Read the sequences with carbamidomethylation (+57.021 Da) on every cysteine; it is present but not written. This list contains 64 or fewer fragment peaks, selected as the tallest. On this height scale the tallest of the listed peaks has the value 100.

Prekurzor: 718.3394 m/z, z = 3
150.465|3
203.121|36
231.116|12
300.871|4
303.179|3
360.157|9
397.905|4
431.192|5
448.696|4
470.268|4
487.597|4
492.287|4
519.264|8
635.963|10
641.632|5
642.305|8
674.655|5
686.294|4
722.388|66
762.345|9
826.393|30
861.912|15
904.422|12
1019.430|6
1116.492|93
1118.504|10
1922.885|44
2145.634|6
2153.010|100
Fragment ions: 303.179 -> y2 +QR; 904.422 -> y7; 1019.430 -> y8 +D; 1116.492 -> y9 +P; 762.345 -> y14 2+; 826.393 -> y15 2+ +K; 861.912 -> y16 2+ +A; 1922.885 -> y18 +EA; 641.632 -> y18 3+; 674.655 -> y19 3+ +V; 231.116 -> b2 +MV; 360.157 -> b3 +E; 431.192 -> b4 +A; 519.264 -> b11 2+; 203.121 -> a2; 2153.010 -> precursor
Interpretation: MVEAAKGAAAHPDSEEQQQR (90%)
Molecular formula: C87H141N29O33S
Calculated monoisotopic mass: 2151.9967 Da
Precursor mass error: -0.2 ppm
Share of listed intensity explained: 75%
Bonds covered: 10 of 19
Taxon: Homo sapiens
Measured neutral mass: 2151.996 Da

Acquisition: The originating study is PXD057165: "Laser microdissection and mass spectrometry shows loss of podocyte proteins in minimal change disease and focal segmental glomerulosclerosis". Taxon: Homo sapiens. Sample conditions: material: kidney glomeruli (laser-microdissected, FFPE biopsy); clinical group: primary focal segmental glomerulosclerosis. Digest: trypsin. The experiment used Q Exactive as its mass spectrometer.